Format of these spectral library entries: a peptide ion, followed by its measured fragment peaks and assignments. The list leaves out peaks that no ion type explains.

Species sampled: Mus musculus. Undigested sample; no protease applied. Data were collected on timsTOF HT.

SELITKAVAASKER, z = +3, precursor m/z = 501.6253
217.082 <11> b(2)
227.174 <8> internal LI
243.133 <11> internal EL
295.669 <12> y(5)^2+
313.186 <9> internal AVAA
329.180 <8> internal VAAS
330.163 <43> b(3)
331.189 <8> y(6)^2+
429.597 <15> y(12)^3+
480.286 <36> y(9)^2+
495.619 <11> precursor-H2O^3+
519.295 <51> y(4)
530.811 <95> y(10)^2+
536.317 <10> b(11)^2+
572.324 <8> y(5)-H2O
578.844 <10> y(11)-NH3^2+
587.353 <57> y(11)^2+
590.326 <80> y(5)
643.892 <24> y(12)^2+
661.364 <100> y(6)
708.420 <15> y(13)^2+
743.431 <21> b(7)
760.427 <36> y(7)
814.428 <10> y(8)-NH3
831.471 <56> y(8)
842.494 <8> b(8)
1060.610 <9> y(10)
P(correct): 99%